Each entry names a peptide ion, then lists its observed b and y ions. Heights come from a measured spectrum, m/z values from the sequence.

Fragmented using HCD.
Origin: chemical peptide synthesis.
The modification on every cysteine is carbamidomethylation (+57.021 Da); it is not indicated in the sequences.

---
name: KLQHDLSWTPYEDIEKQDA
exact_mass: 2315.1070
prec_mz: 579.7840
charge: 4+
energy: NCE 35
ions:
  - [205.082, 0.22, "y2"]
  - [231.121, 0.01, "y4^2+"]
  - [242.186, 0.05, "b2"]
  - [254.156, 0.01, "b4^2+"]
  - [311.669, 0.07, "b5^2+"]
  - [333.140, 0.25, "y3"]
  - [352.185, 0.08, "y6^2+"]
  - [370.245, 0.05, "b3"]
  - [411.727, 0.14, "b7^2+"]
  - [461.235, 0.52, "y4"]
  - [504.767, 0.33, "b8^2+"]
  - [507.304, 0.09, "b4"]
  - [555.291, 1.00, "b9^2+"]
  - [590.278, 0.71, "y5"]
  - [603.817, 0.27, "b10^2+"]
  - [622.331, 0.12, "b5"]
  - [685.349, 0.09, "b11^2+"]
  - [703.362, 0.16, "y6"]
  - [735.415, 0.14, "b6"]
  - [749.870, 0.03, "b12^2+"]
  - [807.383, 0.08, "b13^2+"]
  - [818.389, 0.26, "y7"]
  - [822.447, 0.18, "b7"]
  - [947.432, 0.11, "y8"]
  - [1008.526, 0.10, "b8"]
  - [1109.574, 0.23, "b9"]

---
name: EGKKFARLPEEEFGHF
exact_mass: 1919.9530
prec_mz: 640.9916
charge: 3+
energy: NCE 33
ions:
  - [166.086, 1.00, "y1"]
  - [303.145, 0.52, "y2"]
  - [360.167, 0.19, "y3"]
  - [409.238, 0.11, "b7^2+"]
  - [666.323, 0.34, "y11^2+"]
  - [707.870, 0.34, "b12^2+"]
  - [739.857, 0.87, "y12^2+"]
  - [781.404, 0.13, "b13^2+"]
  - [803.904, 0.51, "y13^2+"]
  - [809.915, 0.55, "b14^2+"]
  - [991.416, 0.14, "y8"]

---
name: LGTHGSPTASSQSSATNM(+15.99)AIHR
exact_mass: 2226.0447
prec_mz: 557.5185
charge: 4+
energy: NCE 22
ions:
  - [171.113, 0.01, "b2"]
  - [175.119, 0.01, "y1"]
  - [312.178, 0.02, "y2"]
  - [325.666, 0.01, "b7^2+"]
  - [376.190, 0.07, "b8^2+"]
  - [411.200, 0.03, "y11^3+"]
  - [411.709, 0.10, "b9^2+"]
  - [425.262, 0.01, "y3"]
  - [429.716, 0.02, "y7^2+"]
  - [440.210, 0.05, "y12^3+"]
  - [455.225, 0.14, "b10^2+"]
  - [465.235, 0.04, "y8^2+"]
  - [469.221, 0.11, "y13^3+"]
  - [492.900, 0.04, "y14^3+"]
  - [498.741, 0.04, "b11^2+"]
  - [508.751, 0.11, "y9^2+"]
  - [552.267, 0.54, "y10^2+"]
  - [553.273, 1.00, "b6"]
  - [558.934, 0.05, "y16^3+"]
  - [562.770, 0.07, "b12^2+"]
  - [606.286, 0.05, "b13^2+"]
  - [616.296, 0.24, "y11^2+"]
  - [659.812, 0.26, "y12^2+"]
  - [685.321, 0.05, "b15^2+"]
  - [686.320, 0.02, "y20^3+"]
  - [703.328, 0.33, "y13^2+"]
  - [705.328, 0.01, "y21^3+"]
  - [735.845, 0.01, "b16^2+"]
  - [738.847, 0.17, "y14^2+"]
  - [751.373, 0.06, "b8"]
  - [789.370, 0.02, "y15^2+"]
  - [822.410, 0.10, "b9"]
  - [909.442, 0.04, "b10"]
  - [978.453, 0.01, "y19^2+"]